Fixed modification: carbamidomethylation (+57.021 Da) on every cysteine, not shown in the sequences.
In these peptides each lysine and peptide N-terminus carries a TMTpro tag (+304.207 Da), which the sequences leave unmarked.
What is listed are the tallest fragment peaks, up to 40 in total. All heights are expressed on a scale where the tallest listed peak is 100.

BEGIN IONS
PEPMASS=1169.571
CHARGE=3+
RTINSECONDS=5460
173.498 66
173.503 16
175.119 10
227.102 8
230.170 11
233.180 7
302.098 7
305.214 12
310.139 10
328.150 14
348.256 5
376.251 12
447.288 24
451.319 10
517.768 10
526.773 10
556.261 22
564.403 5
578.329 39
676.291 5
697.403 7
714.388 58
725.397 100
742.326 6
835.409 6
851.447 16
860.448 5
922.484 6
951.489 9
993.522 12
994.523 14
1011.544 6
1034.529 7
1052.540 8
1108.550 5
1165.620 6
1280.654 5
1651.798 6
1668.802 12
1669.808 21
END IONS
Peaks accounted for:
- 175.12: y1
- 714.39: y6
- 851.45: y7
- 922.48: y8
- 993.52: y9
- 1108.55: y10
- 1668.80: y15
- 376.25: b1
- 447.29: b2
- 578.33: b3
- 725.40: b4
- 951.49: b6
- 1052.54: b7
- 1165.62: b8
- 1280.65: b9
- 1034.53: b7-H2O
- 348.26: a1
- 697.40: a4
- 227.10: int(PE)
- 302.10: int(DEG)
- 310.14: int(PET-H2O)
- 328.15: int(PET)
- 556.26: int(PETLD)
- 676.29: int(PSTQFD)
- 305.21: cleaved tag
- 994.52: y9 13C
- 1669.81: y15 13C
Candidates: {"AAMFPETLDEGMQIPSTQFDAAHPTNVQR": "99%"}
Formula: C146[13C]7H237N39[15N]2O49S2 | Intensity explained: 74% | Bonds covered: 15 of 28 | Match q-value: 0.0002 | Source protein: Catenin beta-1 (Ctnnb1, Q9WU82) | Position in protein: 96-124 | Measured neutral mass: 3505.691 Da

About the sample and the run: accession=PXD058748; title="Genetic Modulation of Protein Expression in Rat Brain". Organism(s): Rattus norvegicus. Sample conditions: material: whole brain. Protease for the digest: trypsin. The mass spectrometer used was Orbitrap Fusion, with HCD as the fragmentation method.